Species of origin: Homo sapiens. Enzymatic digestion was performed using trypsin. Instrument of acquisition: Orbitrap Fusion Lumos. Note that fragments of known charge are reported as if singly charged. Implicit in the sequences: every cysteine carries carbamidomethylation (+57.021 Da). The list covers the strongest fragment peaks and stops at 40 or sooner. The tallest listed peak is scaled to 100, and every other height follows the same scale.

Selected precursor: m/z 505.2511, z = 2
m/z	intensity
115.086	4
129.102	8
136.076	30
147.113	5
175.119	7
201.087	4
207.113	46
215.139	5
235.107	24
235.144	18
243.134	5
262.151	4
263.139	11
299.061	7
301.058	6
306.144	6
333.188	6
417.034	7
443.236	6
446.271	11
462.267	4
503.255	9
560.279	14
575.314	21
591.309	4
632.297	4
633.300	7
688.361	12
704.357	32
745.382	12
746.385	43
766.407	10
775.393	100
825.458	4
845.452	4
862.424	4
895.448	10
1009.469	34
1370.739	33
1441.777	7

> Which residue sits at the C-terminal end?
Arginine, written R.

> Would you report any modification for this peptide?
No, none.

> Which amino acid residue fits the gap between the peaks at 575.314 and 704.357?
The observed gap, 129.043, agrees with the residue mass of glutamate (E), 129.043.

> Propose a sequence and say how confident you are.
AYAEELASR
Certainty: firm

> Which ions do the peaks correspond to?
175.12 = y1, 262.15 = y2, 333.19 = y3, 446.27 = y4, 575.31 = y5, 704.36 = y6, 775.39 = y7, 235.11 = b2, 306.14 = b3, 207.11 = a2, 201.09 = internal AE, 215.14 = internal EL-CO, 243.13 = internal EL, 136.08 = Imm-Y